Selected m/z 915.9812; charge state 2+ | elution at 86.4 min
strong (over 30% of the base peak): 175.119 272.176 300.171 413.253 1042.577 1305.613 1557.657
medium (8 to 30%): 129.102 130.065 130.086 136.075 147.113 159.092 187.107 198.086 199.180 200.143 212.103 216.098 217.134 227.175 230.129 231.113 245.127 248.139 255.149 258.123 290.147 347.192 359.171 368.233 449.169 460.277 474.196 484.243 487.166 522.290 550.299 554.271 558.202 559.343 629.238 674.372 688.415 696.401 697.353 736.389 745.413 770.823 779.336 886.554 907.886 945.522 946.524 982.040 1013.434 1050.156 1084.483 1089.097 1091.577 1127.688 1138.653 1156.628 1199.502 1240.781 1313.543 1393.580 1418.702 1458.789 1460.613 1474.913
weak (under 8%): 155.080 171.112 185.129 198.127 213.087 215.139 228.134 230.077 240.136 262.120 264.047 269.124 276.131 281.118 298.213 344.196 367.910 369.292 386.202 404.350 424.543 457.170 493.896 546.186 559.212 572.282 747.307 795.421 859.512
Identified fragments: 147.11 = y1, 347.19 = y3, 460.28 = y4, 559.34 = y5, 674.37 = y6, 745.41 = y7, 945.52 = y9, 1042.58 = y10, 1156.63 = y11, 1305.61 = y12, 1418.70 = y13, 300.17 = b2, 413.25 = b3, 129.10 = y1-H2O, 130.09 = y1-NH3, 272.18 = a2, 484.24 = int PSLAD, 159.09 = immonium W
Possible identities:
1. WLLLC[+45.9877]NPSLADVIAEK 99%
PTMs: methylthio (MMTS) blocking on C5
Molecular formula: C83H135N19O23S2
Monoisotopic mass: 1829.9420 Da
Intensity explained: 34%
Cleavages seen: 12 of 15
From protein: Alpha-1,4 glucan phosphorylase (LOC103512907, A0A1S4EG36)
Position in protein: 439-454
Species: Diaphorina citri
Observed mass: 1829.948 Da
Order not fixed by the main ion series: W1-L2, S8-L9, A14-E15
Probably mixed in: QFPFNDAC[+45.9877]QWFIDR (2+, m/z 916.90): 175.12 = y1, 290.15 = y2, 550.30 = y4, 1013.43 = y7, 1199.50 = y9, 1313.54 = y10, 1460.61 = y11, 1557.66 = y12

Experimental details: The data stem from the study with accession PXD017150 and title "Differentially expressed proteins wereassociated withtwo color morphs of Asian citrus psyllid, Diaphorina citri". The sample was sourced from Diaphorina citri. Peptides were generated by digestion with trypsin. The experiment used Q Exactive as its mass spectrometer.